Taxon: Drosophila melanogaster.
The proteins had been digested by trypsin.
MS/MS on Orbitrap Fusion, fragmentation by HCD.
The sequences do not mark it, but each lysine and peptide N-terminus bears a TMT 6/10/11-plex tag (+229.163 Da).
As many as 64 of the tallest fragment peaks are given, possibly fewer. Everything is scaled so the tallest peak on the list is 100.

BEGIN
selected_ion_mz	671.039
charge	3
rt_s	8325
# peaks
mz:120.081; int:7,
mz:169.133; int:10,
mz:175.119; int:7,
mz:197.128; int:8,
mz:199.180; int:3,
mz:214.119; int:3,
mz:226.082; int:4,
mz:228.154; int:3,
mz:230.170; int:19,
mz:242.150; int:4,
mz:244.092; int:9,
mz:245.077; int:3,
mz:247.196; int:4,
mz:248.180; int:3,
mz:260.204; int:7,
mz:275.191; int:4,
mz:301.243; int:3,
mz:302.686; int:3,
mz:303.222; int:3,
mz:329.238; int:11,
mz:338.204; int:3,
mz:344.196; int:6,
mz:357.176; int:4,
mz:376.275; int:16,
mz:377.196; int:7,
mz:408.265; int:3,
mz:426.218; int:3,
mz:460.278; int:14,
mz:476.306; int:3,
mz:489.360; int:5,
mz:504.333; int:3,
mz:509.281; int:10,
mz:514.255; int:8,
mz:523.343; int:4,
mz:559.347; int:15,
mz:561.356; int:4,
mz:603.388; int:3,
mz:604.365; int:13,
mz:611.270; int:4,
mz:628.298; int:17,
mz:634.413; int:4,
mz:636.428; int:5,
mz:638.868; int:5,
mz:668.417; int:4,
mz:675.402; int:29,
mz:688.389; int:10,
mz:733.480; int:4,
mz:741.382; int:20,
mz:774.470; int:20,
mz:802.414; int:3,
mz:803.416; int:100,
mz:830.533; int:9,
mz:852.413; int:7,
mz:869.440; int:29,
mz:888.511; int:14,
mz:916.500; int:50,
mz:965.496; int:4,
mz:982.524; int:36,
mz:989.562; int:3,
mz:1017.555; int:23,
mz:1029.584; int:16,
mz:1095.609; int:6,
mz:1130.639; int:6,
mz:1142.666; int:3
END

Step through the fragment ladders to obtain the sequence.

From precursor m/z 671.039 and charge 3+, the neutral mass comes to 2010.095 Da.

y ladder (C-terminus first), start = water + proton (19.018):
y1 175.119: +156.101 = R
y3 377.196: +202.077 = possibly A + M, or C + V, or D + S, or T + T
y4 514.255: +137.059 = H
y5 628.298: +114.043 = N
y6 741.382: +113.084 = L/I
y7 869.440: +128.058 = Q
y8 982.524: +113.084 = L/I
y9 1095.609: +113.085 = L/I
MH+ minus the last y ion: 915.49 = an unread stretch

b series (read from the N-terminus; start 1.007, a proton):
b1 329.238: +328.231 = V with the terminal +229.16
b2 460.278: +131.040 = M
b3 559.347: +99.069 = V
b4 688.389: +129.042 = E
b5 803.416: +115.027 = D
b6 916.500: +113.084 = L/I
b7 1029.584: +113.084 = L/I
b8 1142.666: +113.082 = L/I

What the steps support is VMVEDLLLQLNH<202.077>R; they leave the rest open. Any L could be I.

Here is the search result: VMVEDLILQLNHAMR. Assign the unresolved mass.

AM weighs 202.078, for the gap of 202.077.
Calculated mass 2010.096 Da; observed 2010.095 Da.

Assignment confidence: 0.99
Matched peaks:
b(5)	803.42
b(6)	916.50
y(8)	982.52
y(7)	869.44
y(6)	741.38
whole tag	230.17
y(5)	628.30
b(7)	1029.58
b(3)	559.35
b(2)	460.28
a(6)	888.51
b(1)	329.24
b(4)	688.39
y(4)	514.26
y(7)-NH3	852.41
y(3)	377.20
y(1)	175.12
y(9)	1095.61
int LQ	242.15
y(5)-NH3	611.27
y(8)-NH3	965.50
a(1)	301.24
int ED	245.08
b(8)	1142.67